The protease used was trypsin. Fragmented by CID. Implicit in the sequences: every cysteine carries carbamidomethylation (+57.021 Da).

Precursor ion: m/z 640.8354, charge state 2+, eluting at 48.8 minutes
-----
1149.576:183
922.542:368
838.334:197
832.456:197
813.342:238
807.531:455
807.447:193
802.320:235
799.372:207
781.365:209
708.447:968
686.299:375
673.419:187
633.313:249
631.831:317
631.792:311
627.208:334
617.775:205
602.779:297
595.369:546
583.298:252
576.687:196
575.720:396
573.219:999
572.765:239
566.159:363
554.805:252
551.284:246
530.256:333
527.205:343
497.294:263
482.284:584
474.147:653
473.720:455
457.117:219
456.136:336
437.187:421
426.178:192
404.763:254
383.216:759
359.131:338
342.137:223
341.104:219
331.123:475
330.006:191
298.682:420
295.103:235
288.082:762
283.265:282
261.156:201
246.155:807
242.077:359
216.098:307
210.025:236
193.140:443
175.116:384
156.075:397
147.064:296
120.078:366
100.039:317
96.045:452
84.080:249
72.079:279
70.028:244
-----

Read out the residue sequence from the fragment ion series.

The precursor appears at m/z 640.8354 with charge 2+; its neutral mass is 1279.656 Da.

We read the y series from the C-terminus, starting from water plus a proton (19.018):
y1 175.116: +156.098 = R
y2 246.155: +71.039 = A
y3 383.216: +137.061 = H
y4 482.284: +99.068 = V
y5 595.369: +113.085 = L/I
y6 708.447: +113.078 = L/I
y7 807.531: +99.084 = V
y8 922.542: +115.011 = D
What is left from the last y ion to MH+: 358.12 = a gap (residues unknown)

b series, read from the N-terminus, starting from a proton (1.007):
b(n) 288.082: +287.075 = a gap (residues unknown)
b(n) 474.147: +186.065 = a gap that fits W, or A + D, or E + G (order open)
b(n) 573.219: +99.072 = V
b(n) 686.299: +113.080 = L/I
b(n) 799.372: +113.073 = L/I

b 288.082 plus y 922.542 differs from the neutral mass plus two protons by 71.05 = A

So far the sequence reads [287.075 Da]ADVLLVHAR, with masses in place of the unread parts. Mass does not tell L from I, so L stands for either.

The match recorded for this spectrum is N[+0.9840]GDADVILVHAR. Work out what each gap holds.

Gap 287.075 -> N[+0.9840]GD (287.075)
The whole peptide comes to 1279.652 Da, against 1279.656 measured.

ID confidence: 99%
Explained peaks: 573.219 [b6]; 708.447 [y6]; 246.155 [y2]; 288.082 [b3]; 383.216 [y3]; 474.147 [b5]; 482.284 [y4]; 595.369 [y5]; 807.531 [y7]; 175.116 [y1]; 686.299 [b7]; 922.542 [y8]; 456.136 [b5-H2O]; 631.831 [p-H2O^2]; 72.079 [V immonium]; 497.294 [y9^2]; 554.805 [y10^2]; 457.117 [b5-NH3]; 341.104 [b4-H2O]; 781.365 [b8-H2O]; 799.372 [b8]